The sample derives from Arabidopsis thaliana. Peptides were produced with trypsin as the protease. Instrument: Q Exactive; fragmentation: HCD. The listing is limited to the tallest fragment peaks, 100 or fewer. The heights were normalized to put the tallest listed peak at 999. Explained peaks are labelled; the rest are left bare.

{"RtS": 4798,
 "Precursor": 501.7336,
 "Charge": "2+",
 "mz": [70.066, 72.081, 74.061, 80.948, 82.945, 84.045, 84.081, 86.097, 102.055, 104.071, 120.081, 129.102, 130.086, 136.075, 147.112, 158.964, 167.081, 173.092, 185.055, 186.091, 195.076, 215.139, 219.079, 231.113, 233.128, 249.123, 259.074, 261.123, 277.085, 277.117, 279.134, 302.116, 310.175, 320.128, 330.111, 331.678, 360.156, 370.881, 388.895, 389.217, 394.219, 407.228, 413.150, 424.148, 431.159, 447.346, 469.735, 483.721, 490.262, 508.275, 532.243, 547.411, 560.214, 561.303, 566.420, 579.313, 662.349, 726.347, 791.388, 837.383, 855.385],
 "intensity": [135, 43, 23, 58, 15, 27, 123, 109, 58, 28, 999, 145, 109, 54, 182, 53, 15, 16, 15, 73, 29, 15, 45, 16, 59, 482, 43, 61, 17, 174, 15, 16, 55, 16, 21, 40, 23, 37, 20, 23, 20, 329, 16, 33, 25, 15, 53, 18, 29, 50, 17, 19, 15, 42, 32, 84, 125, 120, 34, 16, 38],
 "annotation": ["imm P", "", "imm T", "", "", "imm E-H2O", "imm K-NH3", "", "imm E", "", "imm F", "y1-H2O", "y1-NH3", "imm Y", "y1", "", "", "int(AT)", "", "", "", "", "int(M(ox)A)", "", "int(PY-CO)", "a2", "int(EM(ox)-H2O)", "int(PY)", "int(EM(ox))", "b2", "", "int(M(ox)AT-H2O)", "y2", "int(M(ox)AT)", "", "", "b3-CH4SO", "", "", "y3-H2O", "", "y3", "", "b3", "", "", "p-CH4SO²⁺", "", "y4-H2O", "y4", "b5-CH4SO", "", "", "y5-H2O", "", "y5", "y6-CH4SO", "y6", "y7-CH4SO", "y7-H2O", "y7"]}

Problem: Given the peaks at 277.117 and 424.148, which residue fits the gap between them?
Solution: A residue mass of 147.035, that of methionine (M) with oxidation, matches the observed gap of 147.031.

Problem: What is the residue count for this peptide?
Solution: Residue count: 8.

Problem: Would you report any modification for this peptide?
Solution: Reportable modification: yes; oxidation on M3.

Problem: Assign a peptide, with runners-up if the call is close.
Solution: FEM(ox)ATPYK
Certainty: 99%

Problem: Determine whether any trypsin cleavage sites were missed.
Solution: No.

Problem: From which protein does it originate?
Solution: Vicilin-like seed storage protein At3g22640 (PAP85, Q9LUJ7), residues 344 to 351 (not unique: other genes encoding it, 2).